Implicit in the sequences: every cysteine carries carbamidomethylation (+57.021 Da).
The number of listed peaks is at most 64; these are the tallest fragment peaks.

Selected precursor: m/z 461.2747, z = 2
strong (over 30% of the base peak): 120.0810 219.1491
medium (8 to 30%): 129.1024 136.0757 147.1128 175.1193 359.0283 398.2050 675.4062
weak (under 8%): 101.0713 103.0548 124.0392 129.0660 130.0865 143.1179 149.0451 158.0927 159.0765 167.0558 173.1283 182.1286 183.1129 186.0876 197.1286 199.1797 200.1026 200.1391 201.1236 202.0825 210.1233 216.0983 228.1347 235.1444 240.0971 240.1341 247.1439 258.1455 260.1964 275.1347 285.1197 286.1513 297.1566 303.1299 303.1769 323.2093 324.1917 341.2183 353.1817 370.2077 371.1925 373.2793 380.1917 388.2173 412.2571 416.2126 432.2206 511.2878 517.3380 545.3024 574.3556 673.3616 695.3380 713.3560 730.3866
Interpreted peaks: F immonium (120.0810), a2 (219.1491), y1 (147.1128), y1-H2O (129.1024), y7 (675.4062), y2 (260.1964), y1-NH3 (130.0865), internal TGGS (303.1299), internal VT-H2O (183.1129), y6 (574.3556), internal TG (159.0765), internal TGG (216.0983), internal VT (201.1236), internal VTG-H2O (240.1341), internal VT-CO (173.1283), b2 (247.1439), y5 (517.3380), internal VTG (258.1455), y3 (373.2793), internal GGS (202.0825)
Putative peptide: FVTGGSLLK (0.99)
Molecular formula: C43H72N10O12; Bonds covered: 6 of 8; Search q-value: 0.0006; From protein: Aldehyde oxidase 1 (AOX1, Q9VF53); Stretches of unproven order: F1-V2, G5-S6

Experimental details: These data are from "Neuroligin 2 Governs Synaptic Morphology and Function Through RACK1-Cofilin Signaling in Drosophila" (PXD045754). Sample from Drosophila melanogaster. The peptides result from digestion with trypsin. The spectra come from Q Exactive, and fragmentation was by HCD.